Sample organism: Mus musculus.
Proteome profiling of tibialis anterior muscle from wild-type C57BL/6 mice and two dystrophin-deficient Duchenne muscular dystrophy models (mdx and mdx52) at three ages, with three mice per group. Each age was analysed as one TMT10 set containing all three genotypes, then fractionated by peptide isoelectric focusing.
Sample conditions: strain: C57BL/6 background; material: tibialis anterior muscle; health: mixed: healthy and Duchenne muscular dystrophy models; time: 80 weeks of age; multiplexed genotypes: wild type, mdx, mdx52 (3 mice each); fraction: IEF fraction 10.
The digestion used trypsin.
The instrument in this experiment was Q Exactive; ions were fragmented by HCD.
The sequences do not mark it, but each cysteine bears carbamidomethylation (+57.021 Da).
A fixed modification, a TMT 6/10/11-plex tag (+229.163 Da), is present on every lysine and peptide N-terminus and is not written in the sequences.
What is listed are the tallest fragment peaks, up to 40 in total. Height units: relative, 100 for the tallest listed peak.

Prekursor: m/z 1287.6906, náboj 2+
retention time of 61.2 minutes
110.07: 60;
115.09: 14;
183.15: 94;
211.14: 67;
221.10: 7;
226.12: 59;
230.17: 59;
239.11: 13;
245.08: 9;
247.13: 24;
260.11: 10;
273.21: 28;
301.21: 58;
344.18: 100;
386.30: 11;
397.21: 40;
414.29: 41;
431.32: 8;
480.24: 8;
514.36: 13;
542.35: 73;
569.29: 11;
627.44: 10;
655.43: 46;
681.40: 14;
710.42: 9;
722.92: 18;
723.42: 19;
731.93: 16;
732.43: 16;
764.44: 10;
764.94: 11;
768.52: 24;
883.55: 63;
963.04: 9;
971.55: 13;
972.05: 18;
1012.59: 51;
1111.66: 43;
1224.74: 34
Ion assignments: 247.13 = y2, 344.18 = y3, 569.29 = y5, 301.21 = b1, 414.29 = b2, 542.35 = b3, 655.43 = b4, 768.52 = b5, 883.55 = b6, 1012.59 = b7, 1111.66 = b8, 1224.74 = b9, 681.40 = b10^2+, 731.93 = b11^2+, 722.92 = b11-H2O^2+, 273.21 = a1, 386.30 = a2, 514.36 = a3, 627.44 = a4, 183.15 = internal PI-CO, 211.14 = internal PI, 221.10 = internal HT-H2O, 226.12 = internal PQ, 239.11 = internal HT, 245.08 = internal DE, 397.21 = internal PIAD, 110.07 = imm H, 230.17 = tag ion, 723.42 = b11-H2O^2+ isotope, 732.43 = b11^2+ isotope
Best hit: ALQLLDEVLHTM(+15.99)PIADPQPLD (0.99)
PTMs: oxidation on M12 | Elemental formula: C112[13C]4H189N26[15N]O36S | Mass error: +2.0 ppm | Intensity explained: 91% | Taxon: Mus musculus | Order taken from the database: M12-D16, P17-Q18, L20-D21